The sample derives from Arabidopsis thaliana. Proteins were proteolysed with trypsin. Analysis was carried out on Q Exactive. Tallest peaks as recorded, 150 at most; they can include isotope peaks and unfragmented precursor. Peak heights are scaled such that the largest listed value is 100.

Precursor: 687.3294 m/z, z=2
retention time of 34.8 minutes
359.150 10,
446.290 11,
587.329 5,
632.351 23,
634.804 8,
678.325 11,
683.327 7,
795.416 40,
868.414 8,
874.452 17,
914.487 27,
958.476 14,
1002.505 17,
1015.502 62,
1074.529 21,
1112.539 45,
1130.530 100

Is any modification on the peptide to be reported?
Modifications to report: none.

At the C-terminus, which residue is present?
Arginine, written R.

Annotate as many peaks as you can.
632.351 [y(5)]; 795.416 [y(6)]; 958.476 [y(7)]; 1015.502 [y(8)]; 1130.530 [y(9)]; 678.325 [precursor-18^2]

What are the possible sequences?
DKDGYYWLTGR, confident, 99%

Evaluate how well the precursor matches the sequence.
m/z calculated: 687.3279. Resulting error: +2.2 ppm.

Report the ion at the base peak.
m/z 1130.530 is assigned as y(9), that is, the last 9 residues (DGYYWLTGR), charge 1+.

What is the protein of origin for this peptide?
Acetyl-coenzyme A synthetase, chloroplastic/glyoxysomal (ACS, B9DGD6), residues 601 to 611; number of other genes with the same peptide: 3.